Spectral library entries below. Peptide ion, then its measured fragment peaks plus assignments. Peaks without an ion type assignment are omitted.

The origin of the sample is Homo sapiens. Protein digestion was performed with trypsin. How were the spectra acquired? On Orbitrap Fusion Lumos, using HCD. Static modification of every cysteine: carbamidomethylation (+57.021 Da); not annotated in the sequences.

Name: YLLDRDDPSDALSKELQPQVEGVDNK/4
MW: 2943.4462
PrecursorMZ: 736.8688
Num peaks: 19
249.1590 71 a2
261.1549 34 y2
277.1538 25 b2
376.1820 23 y3
458.2603 31 LSKE internal
484.2399 100 PSDAL internal
493.2505 38 y9++
532.2720 39 y5
661.3151 40 y6
760.3832 60 y7
891.4205 71 b7
980.4868 19 b17++
980.9879 27 b17++ isotope
985.4955 85 y9
1190.5321 43 b10
1220.5923 37 y22++
1261.5723 30 b11
1374.6560 37 b12
1461.6923 24 b13
Assignment confidence: 99%